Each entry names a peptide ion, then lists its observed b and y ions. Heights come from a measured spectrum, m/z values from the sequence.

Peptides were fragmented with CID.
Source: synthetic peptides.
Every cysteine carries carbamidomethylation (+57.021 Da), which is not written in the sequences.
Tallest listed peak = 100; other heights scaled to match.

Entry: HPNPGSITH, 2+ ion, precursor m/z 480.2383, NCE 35
156.077	25	y1
235.119	77	b2
257.124	17	y2
257.635	1	y5^2
349.162	6	b3
370.208	1	y3
402.704	8	b8^2
411.709	100	y8^2
457.241	6	y4
514.262	5	y5
611.315	54	y6
703.352	12	b7
725.358	48	y7
804.400	35	b8
822.410	27	y8

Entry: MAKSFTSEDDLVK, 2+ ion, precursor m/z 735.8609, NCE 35
246.181	6	y2
331.180	6	b3
359.265	17	y3
359.685	5	y6^2
377.184	2	b7^2
418.212	3	b4
453.724	1	y8^2
474.292	26	y4
499.218	2	b9^2
527.259	1	y9^2
556.732	4	b10^2
565.280	11	b5
570.775	3	y10^2
589.319	100	y5
613.274	5	b11^2
662.808	6	b12^2
666.328	8	b6
670.341	3	y12^2
718.362	37	y6
753.360	3	b7
805.394	25	y7
882.403	7	b8
906.441	46	y8
997.430	24	b9
1053.510	25	y9
1112.456	29	b10
1140.542	31	y10
1225.541	26	b11
1268.637	1	y11
1324.609	31	b12

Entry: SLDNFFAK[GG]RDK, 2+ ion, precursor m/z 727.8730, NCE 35
262.140	4	y2
316.150	3	b3
418.241	9	y3
430.193	4	b4
439.746	3	y6^2
513.280	7	y7^2
519.256	1	b8^2
570.301	100	y8^2
577.262	11	b5
597.307	4	b9^2
627.815	49	y9^2
654.820	13	b10^2
660.379	18	y4
684.357	9	y10^2
731.416	2	y5
878.484	36	y6
1025.553	10	y7
1037.505	4	b8
1139.596	4	y8
1193.606	4	b9
1254.623	3	y9
1308.633	11	b10

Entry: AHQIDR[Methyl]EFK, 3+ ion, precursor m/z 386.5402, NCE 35
147.113	4	y1
147.594	2	y2^2
209.103	51	b2
294.181	38	y2
297.174	20	y4^2
337.162	8	b3
354.687	2	y5^2
368.198	6	b6^2
411.229	16	y6^2
423.224	3	y3
432.720	68	b7^2
450.246	1	b4
475.259	100	y7^2
506.254	19	b8^2
543.788	16	y8^2
565.273	8	b5
593.341	2	y4
708.367	1	y5
821.452	3	y6

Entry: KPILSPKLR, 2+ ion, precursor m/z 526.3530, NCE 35
175.119	9	y1
226.155	8	b2
257.179	1	y4^2
270.181	2	b5^2
288.203	8	y2
318.708	1	b6^2
339.239	7	b3
357.237	4	y6^2
382.755	12	b7^2
413.779	11	y7^2
416.298	3	y3
439.297	5	b8^2
452.323	15	b4
462.305	100	y8^2
513.351	27	y4
539.355	6	b5
600.383	27	y5
636.408	4	b6
713.467	35	y6
764.503	5	b7
826.551	19	y7
877.587	10	b8
923.604	34	y8

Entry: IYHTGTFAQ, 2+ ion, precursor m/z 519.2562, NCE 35
147.076	4	y1
218.114	16	y2
277.155	8	b2
365.182	7	y3
381.182	2	y7^2
410.703	7	b7^2
414.214	21	b3
446.222	26	b8^2
462.714	17	y8^2
466.230	8	y4
572.283	4	b5
624.299	11	y6
673.330	16	b6
761.358	9	y7
820.399	24	b7
891.436	100	b8
924.421	2	y8

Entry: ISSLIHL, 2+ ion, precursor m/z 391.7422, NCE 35
132.102	3	y1
201.123	38	b2
269.161	5	y2
288.155	3	b3
291.684	5	y5^2
326.195	11	b6^2
335.200	6	y6^2
382.245	71	y3
401.239	3	b4
495.329	5	y4
514.324	2	b5
582.361	100	y5
651.382	7	b6
669.393	40	y6

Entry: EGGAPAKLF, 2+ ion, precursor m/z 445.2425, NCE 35
166.086	27	y1
279.170	9	y2
288.181	25	y5^2
315.130	12	b4
352.211	2	y7^2
362.703	3	b8^2
380.721	1	y8^2
407.265	8	y3
412.183	1	b5
478.302	4	y4
575.355	100	y5
611.315	3	b7
646.392	1	y6
703.414	1	y7
724.399	9	b8

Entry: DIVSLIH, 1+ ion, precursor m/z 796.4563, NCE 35
229.118	4	b2
269.161	29	y2
328.187	12	b3
382.245	10	y3
415.219	14	b4
469.277	29	y4
528.303	94	b5
568.345	16	y5
641.387	100	b6
681.429	22	y6